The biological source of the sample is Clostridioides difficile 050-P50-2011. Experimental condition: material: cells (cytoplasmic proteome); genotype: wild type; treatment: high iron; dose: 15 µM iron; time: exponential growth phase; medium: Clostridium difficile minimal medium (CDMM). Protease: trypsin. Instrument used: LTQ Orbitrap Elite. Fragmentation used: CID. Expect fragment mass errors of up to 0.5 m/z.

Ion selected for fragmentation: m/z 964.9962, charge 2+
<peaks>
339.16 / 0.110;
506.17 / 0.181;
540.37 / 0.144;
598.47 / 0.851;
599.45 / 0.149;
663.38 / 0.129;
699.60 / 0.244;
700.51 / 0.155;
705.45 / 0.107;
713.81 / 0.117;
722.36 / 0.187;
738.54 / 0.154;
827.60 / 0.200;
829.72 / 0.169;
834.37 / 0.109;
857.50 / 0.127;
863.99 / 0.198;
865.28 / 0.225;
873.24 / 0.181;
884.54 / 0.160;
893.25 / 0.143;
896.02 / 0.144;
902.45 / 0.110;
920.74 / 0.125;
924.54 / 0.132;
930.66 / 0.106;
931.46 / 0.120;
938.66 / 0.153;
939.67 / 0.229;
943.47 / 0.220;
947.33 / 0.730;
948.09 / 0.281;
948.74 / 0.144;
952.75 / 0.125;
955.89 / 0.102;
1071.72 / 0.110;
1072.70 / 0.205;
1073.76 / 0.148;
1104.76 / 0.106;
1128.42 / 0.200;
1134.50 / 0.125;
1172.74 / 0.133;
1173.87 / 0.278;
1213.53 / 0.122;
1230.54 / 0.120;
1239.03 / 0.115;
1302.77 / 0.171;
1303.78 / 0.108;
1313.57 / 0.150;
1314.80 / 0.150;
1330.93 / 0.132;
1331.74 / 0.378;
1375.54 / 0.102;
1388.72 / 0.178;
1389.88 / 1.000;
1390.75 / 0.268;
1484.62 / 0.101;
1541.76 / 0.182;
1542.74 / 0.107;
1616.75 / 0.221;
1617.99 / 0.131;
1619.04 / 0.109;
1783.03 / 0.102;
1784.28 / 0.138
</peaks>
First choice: IAQNLSETDEQ(deam)TPLQIK
Assignment confidence: less likely
Other candidates: IAQN(deam)LSETDEQTPLQIK, less likely
The site of the modification is ambiguous.
Observed mass: 1927.978 Da
Labelled peaks for the first candidate: b5 (540.37), y5 (598.47), y6 (699.60), b7-H2O (738.54), b8 (857.50), y15++ (873.24), y8-H2O (939.67), y9 (1072.70), y9 isotope (1073.76), y10 (1173.87), b11-NH3 (1213.53), b11 (1230.54), y11 (1302.77), y11 isotope (1303.78), b12-NH3 (1314.80), b12 (1331.74), y12 (1389.88), y12 isotope (1390.75), b14 (1541.76), b14 isotope (1542.74), y14 (1616.75), b16 (1783.03)